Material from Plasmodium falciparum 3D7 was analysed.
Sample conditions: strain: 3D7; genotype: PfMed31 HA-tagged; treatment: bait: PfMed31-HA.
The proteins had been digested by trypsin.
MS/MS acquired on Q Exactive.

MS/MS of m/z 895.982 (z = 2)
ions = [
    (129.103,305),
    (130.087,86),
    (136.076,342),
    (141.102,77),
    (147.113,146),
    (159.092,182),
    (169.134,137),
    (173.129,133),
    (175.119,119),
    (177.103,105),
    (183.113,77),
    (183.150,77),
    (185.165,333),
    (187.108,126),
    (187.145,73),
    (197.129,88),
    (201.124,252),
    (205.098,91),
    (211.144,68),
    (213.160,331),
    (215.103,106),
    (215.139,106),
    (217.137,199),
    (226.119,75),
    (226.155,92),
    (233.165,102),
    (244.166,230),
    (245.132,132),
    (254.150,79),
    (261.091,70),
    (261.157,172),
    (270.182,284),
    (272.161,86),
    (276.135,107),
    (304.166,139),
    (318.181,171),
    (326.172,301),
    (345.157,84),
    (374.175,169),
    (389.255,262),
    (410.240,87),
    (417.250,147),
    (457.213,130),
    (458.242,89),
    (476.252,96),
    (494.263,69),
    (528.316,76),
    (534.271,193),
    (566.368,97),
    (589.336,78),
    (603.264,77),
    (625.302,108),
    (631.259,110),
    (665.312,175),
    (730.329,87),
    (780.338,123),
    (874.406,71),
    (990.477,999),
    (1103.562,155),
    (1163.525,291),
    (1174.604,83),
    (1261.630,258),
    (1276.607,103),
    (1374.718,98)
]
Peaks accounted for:
147.113  y1
261.157  y2
534.271  y4
665.312  y5
780.338  y6
990.477  y8
1103.562  y9
1174.604  y10
1261.630  y11
1374.718  y12
213.160  b2
270.182  b3
417.250  b4
129.103  y1-18
130.087  y1-17
185.165  a2
389.255  a4
254.150  ISA-18 internal
272.161  ISA internal
304.166  VGF internal
318.181  GFI internal
326.172  PID internal
457.213  PIDM internal
631.259  PIDMC(pam) internal
730.329  PIDMC(pam)V internal
Hits:
  LVGFISAIPIDMC(pam)VNK (75%)